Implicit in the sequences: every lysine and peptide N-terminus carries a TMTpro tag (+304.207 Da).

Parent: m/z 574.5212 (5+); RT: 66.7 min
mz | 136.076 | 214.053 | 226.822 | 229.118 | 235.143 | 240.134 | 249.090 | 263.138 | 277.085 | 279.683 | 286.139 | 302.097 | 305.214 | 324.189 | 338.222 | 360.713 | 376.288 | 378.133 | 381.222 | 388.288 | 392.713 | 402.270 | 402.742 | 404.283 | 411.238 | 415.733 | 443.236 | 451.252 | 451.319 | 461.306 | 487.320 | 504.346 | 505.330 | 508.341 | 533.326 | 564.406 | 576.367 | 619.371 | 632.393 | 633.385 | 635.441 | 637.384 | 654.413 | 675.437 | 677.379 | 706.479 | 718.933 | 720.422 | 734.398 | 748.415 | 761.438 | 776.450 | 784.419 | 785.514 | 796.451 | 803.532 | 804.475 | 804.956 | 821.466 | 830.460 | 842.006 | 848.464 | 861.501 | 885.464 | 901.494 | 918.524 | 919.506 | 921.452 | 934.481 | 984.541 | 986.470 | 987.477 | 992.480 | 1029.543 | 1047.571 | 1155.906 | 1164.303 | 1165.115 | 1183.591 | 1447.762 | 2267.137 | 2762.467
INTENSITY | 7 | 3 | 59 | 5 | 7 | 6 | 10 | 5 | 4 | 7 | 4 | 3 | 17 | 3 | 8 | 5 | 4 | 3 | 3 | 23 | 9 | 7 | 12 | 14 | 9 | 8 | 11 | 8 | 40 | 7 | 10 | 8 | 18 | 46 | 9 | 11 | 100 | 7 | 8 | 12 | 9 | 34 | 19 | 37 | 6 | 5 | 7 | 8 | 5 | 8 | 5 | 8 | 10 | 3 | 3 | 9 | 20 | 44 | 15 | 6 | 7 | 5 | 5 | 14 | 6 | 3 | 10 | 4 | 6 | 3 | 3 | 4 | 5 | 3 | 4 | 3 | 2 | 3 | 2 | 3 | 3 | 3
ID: VTAVEAKEDGIYVTM(ox)EGK 0.99
Elemental formula: C108[13C]21H213N23[15N]6O40S
Precursor mass error: -2.6 ppm
Cleavages seen: 16 of 17
Observed mass: 2867.570 Da
Order taken from the database: A6-K7
Annotated peaks: y1+ = 451.319, y2+ = 508.341, y3+ = 637.384, y4+ = 784.419, y4++ = 392.713, y5+ = 885.464, y5++ = 443.236, y6+ = 984.541, b1+ = 404.283, b2+ = 505.330, b3+ = 576.367, b4+ = 675.437, b5+ = 804.475, b7++ = 654.413, b8++ = 718.933, b9++ = 776.450, b10++ = 804.956, b11++ = 861.501, y3-H2O+ = 619.371, y4-CH4SO+ = 720.422, y4-CH4SO++ = 360.713, y5-CH4SO+ = 821.466, y5-CH4SO++ = 411.238, b2-H2O+ = 487.320, b10-NH3++ = 796.451, a1+ = 376.288, internal VE = 229.118, internal YV-CO = 235.143, internal TM(ox) = 249.090, internal YV = 263.138, internal M(ox)E = 277.085, internal DGI = 286.139, internal EDG = 302.097, internal TM(ox)E = 378.133, internal AK = 504.346, internal EAK = 633.385, internal KED = 677.379, internal KEDG = 734.398, internal AKED = 748.415, imm Y = 136.076, intact tag = 305.214
Looks chimeric with: DLVESAPAALK/3 at m/z 574.68, with b2+ = 533.326, y2+ = 564.406, b3+ = 632.393, y3+ = 635.441, y4+ = 706.479, b4+ = 761.438, y5+ = 803.532, b5+ = 848.464, b6+ = 919.506

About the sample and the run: Peptides were generated by digestion with trypsin. Analysis was carried out on Orbitrap Fusion Lumos.